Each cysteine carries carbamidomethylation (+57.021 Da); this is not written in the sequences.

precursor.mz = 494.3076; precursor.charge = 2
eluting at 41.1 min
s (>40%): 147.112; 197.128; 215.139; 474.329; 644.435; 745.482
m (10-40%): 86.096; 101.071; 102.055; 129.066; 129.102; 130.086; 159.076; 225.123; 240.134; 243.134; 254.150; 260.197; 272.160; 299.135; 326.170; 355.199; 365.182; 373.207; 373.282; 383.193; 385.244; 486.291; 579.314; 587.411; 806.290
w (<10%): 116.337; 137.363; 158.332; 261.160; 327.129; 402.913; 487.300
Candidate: ELTGLTLIK - tentative or ELTGLTLLK - tentative
Mass alone cannot separate the I and L versions.
Peak identities for the leading candidate:
y1: 147.112
y2: 260.197
y3: 373.282
y4: 474.329
y5: 587.411
y6: 644.435
y7: 745.482
b2: 243.134
y1-H2O: 129.102
y1-NH3: 130.086
b2-H2O: 225.123
b3-H2O: 326.170
b4-H2O: 383.193
a1: 102.055
a2: 215.139
internal TG: 159.076
internal LTG-H2O: 254.150
internal LTG: 272.160
internal TGLT: 373.207
internal LTGL: 385.244
imm L/I: 86.096

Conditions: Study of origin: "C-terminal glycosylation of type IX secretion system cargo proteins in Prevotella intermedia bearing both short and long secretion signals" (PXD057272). The sample derives from Prevotella intermedia ATCC 25611 = DSM 20706. Sample conditions: strain: ATCC 25611; medium: brain-heart infusion and tryptic soy broth with hemin, vitamin K and cysteine; time: 24 h growth. The proteins had been digested by trypsin. Measured on Orbitrap Fusion Lumos.